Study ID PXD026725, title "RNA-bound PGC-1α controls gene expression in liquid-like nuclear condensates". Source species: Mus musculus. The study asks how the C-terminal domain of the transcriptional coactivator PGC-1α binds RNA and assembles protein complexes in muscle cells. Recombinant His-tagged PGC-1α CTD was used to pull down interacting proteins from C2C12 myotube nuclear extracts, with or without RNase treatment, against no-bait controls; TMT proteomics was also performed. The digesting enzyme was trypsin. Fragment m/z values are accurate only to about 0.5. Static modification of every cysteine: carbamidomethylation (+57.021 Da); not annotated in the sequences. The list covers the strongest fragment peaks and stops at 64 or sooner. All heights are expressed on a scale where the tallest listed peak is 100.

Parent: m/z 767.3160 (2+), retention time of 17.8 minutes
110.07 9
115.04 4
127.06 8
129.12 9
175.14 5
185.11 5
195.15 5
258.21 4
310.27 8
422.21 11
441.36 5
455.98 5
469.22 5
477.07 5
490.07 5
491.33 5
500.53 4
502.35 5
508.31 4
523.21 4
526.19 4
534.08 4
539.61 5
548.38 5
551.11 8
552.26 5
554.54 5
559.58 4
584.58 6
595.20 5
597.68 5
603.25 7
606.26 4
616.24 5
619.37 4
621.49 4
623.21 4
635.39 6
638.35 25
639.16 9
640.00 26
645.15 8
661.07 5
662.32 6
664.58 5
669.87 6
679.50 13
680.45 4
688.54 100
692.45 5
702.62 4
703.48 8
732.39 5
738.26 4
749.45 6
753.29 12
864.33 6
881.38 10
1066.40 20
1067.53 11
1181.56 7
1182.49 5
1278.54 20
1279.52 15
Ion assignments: 688.54 is y12^2, 640.00 is y11^2, 638.35 is y5, 1278.54 is y11, 1066.40 is y9, 1279.52 is y11 isotope, 679.50 is y12-H2O^2, 753.29 is y6, 1067.53 is y9 isotope, 422.21 is y3, 881.38 is y7, 639.16 is y5 isotope, 551.11 is y4, 1181.56 is y10, 864.33 is y7-NH3, 635.39 is b7-H2O, 175.14 is y1, 441.36 is y7^2, 1182.49 is y10 isotope
Sequence: TGPPDGQQDSECSR
Conf.: 99%
Calculated mass: 1532.6161 Da
Explained intensity: 57%
Bond coverage: 10 of 13
Protein: Gamma-taxilin (Txlng, Q8BHN1)
Protein positions: 116-129
Protein's organism: Mus musculus
Neutral mass: 1532.617 Da
Order taken from the database: T1-G2, G6-Q7, C12-S13